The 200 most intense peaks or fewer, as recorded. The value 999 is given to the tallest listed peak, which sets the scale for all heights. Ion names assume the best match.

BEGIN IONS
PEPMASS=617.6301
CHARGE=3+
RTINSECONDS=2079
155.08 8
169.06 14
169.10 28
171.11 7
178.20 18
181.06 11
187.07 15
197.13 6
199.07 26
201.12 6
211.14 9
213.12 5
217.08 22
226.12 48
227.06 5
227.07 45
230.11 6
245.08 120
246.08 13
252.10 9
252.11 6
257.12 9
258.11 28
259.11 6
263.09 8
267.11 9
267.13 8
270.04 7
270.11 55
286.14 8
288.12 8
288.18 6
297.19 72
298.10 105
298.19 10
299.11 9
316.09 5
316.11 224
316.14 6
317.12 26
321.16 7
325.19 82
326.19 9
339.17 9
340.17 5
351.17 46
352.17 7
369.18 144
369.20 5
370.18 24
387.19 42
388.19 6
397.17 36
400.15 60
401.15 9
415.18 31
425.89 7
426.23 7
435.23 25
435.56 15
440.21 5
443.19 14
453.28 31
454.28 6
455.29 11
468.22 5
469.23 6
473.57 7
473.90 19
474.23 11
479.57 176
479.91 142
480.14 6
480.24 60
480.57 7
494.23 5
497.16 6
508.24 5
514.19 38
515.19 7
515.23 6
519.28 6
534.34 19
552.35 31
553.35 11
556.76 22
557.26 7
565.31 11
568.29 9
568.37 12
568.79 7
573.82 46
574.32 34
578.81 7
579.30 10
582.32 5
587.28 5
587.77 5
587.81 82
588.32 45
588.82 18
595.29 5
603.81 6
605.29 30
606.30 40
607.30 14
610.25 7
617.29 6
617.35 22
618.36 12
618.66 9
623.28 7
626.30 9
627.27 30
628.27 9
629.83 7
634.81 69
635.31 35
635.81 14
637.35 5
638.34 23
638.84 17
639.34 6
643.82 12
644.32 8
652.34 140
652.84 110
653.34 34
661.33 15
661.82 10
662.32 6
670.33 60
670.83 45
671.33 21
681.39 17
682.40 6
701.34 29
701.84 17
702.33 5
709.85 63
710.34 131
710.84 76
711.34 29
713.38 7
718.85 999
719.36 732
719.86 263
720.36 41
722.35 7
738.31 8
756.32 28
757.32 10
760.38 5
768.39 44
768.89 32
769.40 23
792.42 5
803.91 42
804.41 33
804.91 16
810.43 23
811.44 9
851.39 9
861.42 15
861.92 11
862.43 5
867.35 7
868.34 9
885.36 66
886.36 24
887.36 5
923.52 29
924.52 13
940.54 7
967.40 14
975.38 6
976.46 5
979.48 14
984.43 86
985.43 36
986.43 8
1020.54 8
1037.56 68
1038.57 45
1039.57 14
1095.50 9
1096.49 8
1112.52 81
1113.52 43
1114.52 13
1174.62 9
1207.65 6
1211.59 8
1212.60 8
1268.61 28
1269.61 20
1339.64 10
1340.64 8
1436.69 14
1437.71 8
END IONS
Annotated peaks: int. PA = 169.10 | int. AV = 171.11 | int. DA = 187.07 | int. VP = 197.13 | a2 = 217.08 | int. PAG = 226.12 | b2-H2O = 227.07 | b2 = 245.08 | b2 M+1 = 246.08 | int. NH = 252.11 | y2 = 263.09 | int. HE = 267.11 | int. DAV = 286.14 | a3 = 288.12 | b3-H2O = 298.10 | b3-H2O M+1 = 299.11 | b3 = 316.11 | b3 M+1 = 317.12 | int. VPAG = 325.19 | int. VPAG M+1 = 326.19 | a4 = 387.19 | a4 M+1 = 388.19 | b4-H2O = 397.17 | y3 = 400.15 | y3 M+1 = 401.15 | b4 = 415.18 | int. PAGVK = 453.28 | int. PAGVK M+1 = 454.28 | int. ELNH = 494.23 | y4-NH3 = 497.16 | y4 = 514.19 | y4 M+1 = 515.19 | int. PAGVKV = 552.35 | int. PAGVKV M+1 = 553.35 | y9²⁺ = 556.76 | y9²⁺ M+1 = 557.26 | y10²⁺ = 606.30 | y5-NH3 = 610.25 | y11-NH3²⁺ = 626.30 | y5 = 627.27 | y5 M+1 = 628.27 | y11²⁺ = 634.81 | y11²⁺ M+1 = 635.31 | y11²⁺ M+2 = 635.81 | y12²⁺ = 670.33 | y12²⁺ M+1 = 670.83 | y12²⁺ M+2 = 671.33 | y13-H2O²⁺ = 709.85 | y13-NH3²⁺ = 710.34 | y13-NH3²⁺ M+1 = 710.84 | y13-NH3²⁺ M+2 = 711.34 | y13²⁺ = 718.85 | y13²⁺ M+1 = 719.36 | y13²⁺ M+2 = 719.86 | y13²⁺ M+3 = 720.36 | y6-H2O = 738.31 | y6 = 756.32 | y6 M+1 = 757.32 | y14²⁺ = 768.39 | y14²⁺ M+1 = 768.89 | y14²⁺ M+2 = 769.40 | y15²⁺ = 803.91 | y15²⁺ M+1 = 804.41 | y15²⁺ M+2 = 804.91 | y16²⁺ = 861.42 | y16²⁺ M+1 = 861.92 | y16²⁺ M+2 = 862.43 | y7-H2O = 867.35 | y7-NH3 = 868.34 | y7 = 885.36 | y7 M+1 = 886.36 | y7 M+2 = 887.36 | y8-NH3 = 967.40 | y8 = 984.43 | y8 M+1 = 985.43 | y8 M+2 = 986.43 | y9-NH3 = 1095.50 | y9 = 1112.52 | y9 M+1 = 1113.52 | y9 M+2 = 1114.52 | y10 = 1211.59 | y10 M+1 = 1212.60 | y11 = 1268.61 | y11 M+1 = 1269.61 | y12 = 1339.64 | y12 M+1 = 1340.64 | y13 = 1436.69
Best candidate: EDAVPAGVKVEELNHED (confident)
Modifications: none | Chemical formula: C78H123N21O31 | Precursor error: -0.5 ppm | Explained intensity: 66% | Cleavages seen: 15 of 16 | Protein match: Plastocyanin (LOC112295042, A9RDX6) | Protein positions: 112-128 | Species: Physcomitrium patens | Measured neutral mass: 1849.868 Da | Residues whose order the peaks leave open: E16-D17

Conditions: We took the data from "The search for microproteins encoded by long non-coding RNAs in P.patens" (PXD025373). Sampled organism(s): Physcomitrium patens. Data were acquired on peptides that had not been treated with a protease. Measured on Q Exactive HF (HCD).